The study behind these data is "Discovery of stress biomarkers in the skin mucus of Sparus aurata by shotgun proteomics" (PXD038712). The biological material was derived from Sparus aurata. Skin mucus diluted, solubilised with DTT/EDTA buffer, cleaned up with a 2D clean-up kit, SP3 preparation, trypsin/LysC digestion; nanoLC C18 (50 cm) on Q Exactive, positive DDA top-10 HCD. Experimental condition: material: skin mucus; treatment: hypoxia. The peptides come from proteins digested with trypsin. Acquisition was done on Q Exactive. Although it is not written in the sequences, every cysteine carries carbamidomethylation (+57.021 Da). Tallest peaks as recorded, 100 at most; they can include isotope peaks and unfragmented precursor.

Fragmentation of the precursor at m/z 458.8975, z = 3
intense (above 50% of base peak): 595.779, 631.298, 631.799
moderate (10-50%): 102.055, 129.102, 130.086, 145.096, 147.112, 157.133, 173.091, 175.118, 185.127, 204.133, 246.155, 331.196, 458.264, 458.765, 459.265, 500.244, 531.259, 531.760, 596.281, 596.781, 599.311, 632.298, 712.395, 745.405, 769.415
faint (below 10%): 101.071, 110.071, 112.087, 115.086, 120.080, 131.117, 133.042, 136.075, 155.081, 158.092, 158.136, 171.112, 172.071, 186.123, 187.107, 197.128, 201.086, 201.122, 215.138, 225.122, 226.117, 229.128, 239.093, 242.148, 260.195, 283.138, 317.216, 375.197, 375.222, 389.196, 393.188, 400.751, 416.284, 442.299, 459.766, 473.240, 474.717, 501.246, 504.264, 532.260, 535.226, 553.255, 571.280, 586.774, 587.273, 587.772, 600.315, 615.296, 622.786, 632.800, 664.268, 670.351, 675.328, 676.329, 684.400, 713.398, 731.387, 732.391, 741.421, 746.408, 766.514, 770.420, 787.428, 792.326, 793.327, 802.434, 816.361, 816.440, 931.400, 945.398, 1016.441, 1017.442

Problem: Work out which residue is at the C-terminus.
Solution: The residue is arginine (R).

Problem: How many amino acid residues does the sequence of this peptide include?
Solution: The peptide has 11 residues.

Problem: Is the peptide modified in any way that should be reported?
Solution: None.

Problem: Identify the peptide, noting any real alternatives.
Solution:
#1 LAELRQECEAR (99%)

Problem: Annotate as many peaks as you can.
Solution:
  175.118 y1 +R
  246.155 y2 +A
  375.197 y3 +E
  535.226 y4 +C
  664.268 y5 +E
  792.326 y6 +Q
  474.717 y7++ +R
  531.259 y8++ +L
  595.779 y9++ +E
  631.298 y10++ +A
  185.127 b2 +LA
  158.092 y1-NH3
  229.128 y2-NH3
  931.400 y7-NH3
  586.774 y9-H2O++
  622.786 y10-NH3++
  157.133 a2
  173.091 internal AE-CO
  201.086 internal AE
  101.071 immonium Q
  102.055 immonium E
  112.087 immonium R-NH3
  133.042 immonium C(cam)
  158.136 a2 isotope
  531.760 y8++ isotope
  532.260 y8++ 2nd isotope
  587.273 y9-H2O++ isotope
  587.772 y9-H2O++ 2nd isotope
  596.281 y9++ isotope
  596.781 y9++ 2nd isotope
  631.799 y10++ isotope
  632.298 y10++ 2nd isotope
  632.800 y10++ 3rd isotope
  793.327 y6 isotope